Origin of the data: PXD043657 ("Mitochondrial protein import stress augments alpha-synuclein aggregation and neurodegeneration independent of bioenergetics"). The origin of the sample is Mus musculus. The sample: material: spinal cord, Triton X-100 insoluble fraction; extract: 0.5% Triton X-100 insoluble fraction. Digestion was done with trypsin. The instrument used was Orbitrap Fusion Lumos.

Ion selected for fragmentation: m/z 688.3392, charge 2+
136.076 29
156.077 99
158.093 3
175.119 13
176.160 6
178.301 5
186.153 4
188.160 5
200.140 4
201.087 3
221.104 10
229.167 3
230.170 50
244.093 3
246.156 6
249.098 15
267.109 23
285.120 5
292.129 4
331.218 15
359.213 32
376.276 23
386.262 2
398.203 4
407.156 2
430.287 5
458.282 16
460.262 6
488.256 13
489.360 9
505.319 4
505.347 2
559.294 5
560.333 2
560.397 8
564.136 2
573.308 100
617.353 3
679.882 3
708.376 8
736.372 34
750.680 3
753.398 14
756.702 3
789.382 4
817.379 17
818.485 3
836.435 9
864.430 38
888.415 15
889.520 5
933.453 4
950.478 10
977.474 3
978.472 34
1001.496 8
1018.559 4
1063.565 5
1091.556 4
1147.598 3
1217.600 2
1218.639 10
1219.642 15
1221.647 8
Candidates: {"[TMT6plex]-EVDYQNLEH": "very strong, 99%"}
Mods: a TMT 6/10/11-plex tag on the N-terminus; Formula: C57[13C]4H91N14[15N]O21; Mass error: +1.5 ppm; Bonds covered: 8 of 8; Precursor neutral mass: 1374.664 Da
Fragment matches: 136.076 (Y immonium) | 156.077 (y1) | 230.170 (tag ion) | 267.109 (y2-18) | 285.120 (y2) | 292.129 (internal YQ) | 331.218 (a1) | 359.213 (b1) | 398.203 (y3) | 407.156 (internal DYQ) | 430.287 (a2) | 458.282 (b2) | 573.308 (b3) | 708.376 (a4) | 736.372 (b4) | 836.435 (a5) | 864.430 (b5) | 950.478 (a6) | 978.472 (b6) | 1063.565 (a7) | 1091.556 (b7)